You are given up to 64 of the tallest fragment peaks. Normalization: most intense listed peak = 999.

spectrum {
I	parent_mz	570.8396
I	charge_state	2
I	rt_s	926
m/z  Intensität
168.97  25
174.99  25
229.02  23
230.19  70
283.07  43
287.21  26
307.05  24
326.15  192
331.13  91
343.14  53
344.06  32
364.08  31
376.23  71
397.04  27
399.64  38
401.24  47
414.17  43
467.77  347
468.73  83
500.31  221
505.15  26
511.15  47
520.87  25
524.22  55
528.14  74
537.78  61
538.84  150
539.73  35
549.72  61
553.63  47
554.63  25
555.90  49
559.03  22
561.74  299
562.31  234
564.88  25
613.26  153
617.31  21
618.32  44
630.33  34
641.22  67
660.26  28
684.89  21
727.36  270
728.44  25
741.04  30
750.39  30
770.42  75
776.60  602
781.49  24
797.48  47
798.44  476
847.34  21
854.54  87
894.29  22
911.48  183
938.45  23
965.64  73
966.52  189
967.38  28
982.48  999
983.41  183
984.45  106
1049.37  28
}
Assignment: [TMT6plex]-GGGVINAPAR
Probability: 0.99
Precursor error: +2.8 ppm
Backbone bonds with an ion: 8 of 9
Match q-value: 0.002
Source protein: Acetolactate synthase isozyme 1 large subunit (ilvB, P08142)
Residues: 219-228
Species: Escherichia coli
Neutral mass: 1139.665 Da
Termini: one end was not made by the enzyme
Labelled peaks: y1 at 174.99, y2-NH3 at 229.02, b1 at 287.21, b2-H2O or y3-NH3 at 326.15, y3 at 343.14, b3 at 401.24, y4 at 414.17, b4 at 500.31, y5-NH3 at 511.15, y5 at 528.14, prec-H2O++ at 561.74, b5 at 613.26, y6 at 641.22, b6 at 727.36, b6 isotope at 728.44, b7-NH3 at 781.49, y8 at 797.48, b7 at 798.44, y9 at 854.54, b9 at 966.52, b9 isotope at 967.38

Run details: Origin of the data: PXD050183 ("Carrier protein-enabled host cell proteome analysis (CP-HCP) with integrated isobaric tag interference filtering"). Derived from Escherichia coli. Conditions of this sample: strain: DH5-alpha; material: cell lysate digest; medium: LB broth. The peptides come from proteins digested with trypsin. The instrument in this experiment was Orbitrap Fusion; ions were fragmented by CID. Fragment m/z values are accurate only to about 0.5.